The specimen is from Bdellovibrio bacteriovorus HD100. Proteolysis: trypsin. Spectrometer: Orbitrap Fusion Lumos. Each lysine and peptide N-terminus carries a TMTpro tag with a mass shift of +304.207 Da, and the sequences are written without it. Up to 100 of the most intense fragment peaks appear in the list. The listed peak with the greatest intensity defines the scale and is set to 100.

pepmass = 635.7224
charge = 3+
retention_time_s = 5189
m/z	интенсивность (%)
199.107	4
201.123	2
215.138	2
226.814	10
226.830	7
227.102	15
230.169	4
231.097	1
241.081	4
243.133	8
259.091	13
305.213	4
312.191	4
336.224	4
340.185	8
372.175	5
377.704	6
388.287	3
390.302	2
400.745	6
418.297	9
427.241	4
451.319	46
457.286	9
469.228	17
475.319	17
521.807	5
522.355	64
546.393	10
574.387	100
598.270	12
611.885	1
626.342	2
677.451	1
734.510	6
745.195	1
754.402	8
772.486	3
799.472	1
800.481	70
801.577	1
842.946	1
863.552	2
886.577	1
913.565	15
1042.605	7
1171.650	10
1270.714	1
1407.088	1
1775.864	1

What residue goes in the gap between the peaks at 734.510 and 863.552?
The separation is 129.042, consistent with glutamate (E) at residue mass 129.043.

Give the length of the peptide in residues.
Peptide length = 12 residues.

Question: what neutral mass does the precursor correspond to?
1904.145 Da. Working: subtract the proton mass 1.00728 from the m/z, then multiply by 3.

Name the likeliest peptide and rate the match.
IGVPEIEEVIAK, very high

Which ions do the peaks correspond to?
451.319  y1
522.355  y2
734.510  y4
863.552  y5
418.297  b1
475.319  b2
574.387  b3
800.481  b5
913.565  b6
1042.605  b7
1171.650  b8
1270.714  b9
390.302  a1
546.393  a3
772.486  a5
199.107  internal-PE-CO
215.138  internal-EI-CO
227.102  internal-PE
231.097  internal-EE-CO
241.081  internal-EE-H2O
243.133  internal-EI
259.091  internal-EE
340.185  internal-PEI
372.175  internal-EIE
469.228  internal-PEIE
598.270  internal-PEIEE
305.213  cleaved tag